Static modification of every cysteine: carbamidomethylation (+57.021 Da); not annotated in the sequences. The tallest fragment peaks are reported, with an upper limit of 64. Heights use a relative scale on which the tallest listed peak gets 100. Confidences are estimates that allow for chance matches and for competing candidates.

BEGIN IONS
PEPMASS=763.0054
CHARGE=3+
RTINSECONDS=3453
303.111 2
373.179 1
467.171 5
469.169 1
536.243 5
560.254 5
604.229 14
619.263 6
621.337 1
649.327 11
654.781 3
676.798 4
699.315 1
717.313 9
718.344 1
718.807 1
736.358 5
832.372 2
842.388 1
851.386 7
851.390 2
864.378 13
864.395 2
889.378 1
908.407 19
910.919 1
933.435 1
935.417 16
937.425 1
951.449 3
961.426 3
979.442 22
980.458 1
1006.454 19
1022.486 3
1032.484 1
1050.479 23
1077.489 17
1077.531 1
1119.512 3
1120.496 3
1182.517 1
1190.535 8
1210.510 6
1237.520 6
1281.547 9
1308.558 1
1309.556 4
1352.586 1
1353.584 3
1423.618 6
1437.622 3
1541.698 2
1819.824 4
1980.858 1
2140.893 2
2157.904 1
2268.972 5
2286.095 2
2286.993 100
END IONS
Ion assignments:
mz,ion
303.111,int. AAC
373.179,b3
467.171,y3
536.243,b4
604.229,y4
619.263,y10^2
649.327,b5
654.781,y11^2
676.798,b13^2
717.313,y5
718.344,b6-H2O
718.807,y13^2
736.358,b6
842.388,b16^2
851.390,b7
864.378,y6
908.407,b8
910.919,b17^2
935.417,y7
951.449,a9
961.426,b9-H2O
979.442,b9
1006.454,y8
1022.486,a10
1050.479,b10
1077.489,y9
1182.517,a11
1210.510,b11
1237.520,y10
1281.547,b12
1308.558,y11
1352.586,b13
1423.618,b14
1980.858,b18
2140.893,b19
2286.993,p
Candidate peptides:
  RSEYISDGAACAAAFLHCCK - 0.99
Elemental formula: C95H147N29O31S3
Monoisotopic mass: 2285.9980 Da
Precursor mass error: -1.6 ppm
Explained intensity: 84%
Measured neutral mass: 2285.994 Da
Stretches of unproven order: R1-E3

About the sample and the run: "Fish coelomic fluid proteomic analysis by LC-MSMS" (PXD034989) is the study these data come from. Protease used: trypsin. The data come from timsTOF Pro.